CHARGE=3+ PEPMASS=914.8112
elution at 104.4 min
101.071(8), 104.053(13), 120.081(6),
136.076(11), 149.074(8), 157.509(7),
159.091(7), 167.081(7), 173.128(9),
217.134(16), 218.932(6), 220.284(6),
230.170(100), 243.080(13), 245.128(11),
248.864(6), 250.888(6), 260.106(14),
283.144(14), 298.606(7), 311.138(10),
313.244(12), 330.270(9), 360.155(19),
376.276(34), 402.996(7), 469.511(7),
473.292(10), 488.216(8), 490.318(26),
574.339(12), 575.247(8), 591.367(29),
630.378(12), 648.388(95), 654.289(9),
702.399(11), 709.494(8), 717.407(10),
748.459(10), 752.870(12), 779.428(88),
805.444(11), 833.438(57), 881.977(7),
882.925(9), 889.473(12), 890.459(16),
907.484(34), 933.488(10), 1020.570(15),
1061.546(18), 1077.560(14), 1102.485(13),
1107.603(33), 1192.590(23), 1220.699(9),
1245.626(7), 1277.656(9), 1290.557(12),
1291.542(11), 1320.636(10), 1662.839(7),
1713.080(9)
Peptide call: MQTDK(+229.16)PFDQTTISLQMGTNK(+229.16) (confident, 99%)
PTMs: a TMT 6/10/11-plex tag on K5 and a TMT 6/10/11-plex tag on K20 | Matched intensity: 71% | Precursor neutral mass: 2741.412 Da
Peak identities:
m/z 101.071: imm. Q
m/z 104.053: imm. M
m/z 120.081: imm. F
m/z 217.134: int(PF-CO)
m/z 230.170: cleaved tag
m/z 243.080: b2-NH3
m/z 245.128: int(PF)
m/z 260.106: b2
m/z 360.155: int(PFD)
m/z 376.276: y1
m/z 473.292: y2-NH3
m/z 488.216: int(PFDQ)
m/z 490.318: y2
m/z 574.339: y3-NH3
m/z 591.367: y3
m/z 630.378: y4-H2O
m/z 648.388: y4
m/z 702.399: int(QTDK(+229.16))
m/z 752.870: b11-H2O^2+
m/z 779.428: y5
m/z 805.444: a5
m/z 833.438: b5
m/z 889.473: y6-H2O
m/z 890.459: y6-NH3
m/z 907.484: y6
m/z 1020.570: y7
m/z 1077.560: b7
m/z 1107.603: y8
m/z 1192.590: b8
m/z 1320.636: b9

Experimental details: Organism(s): Felis catus. Conditions of this sample: material: kidney medulla. Protease for the digest: trypsin. Data acquired on Orbitrap Fusion Lumos.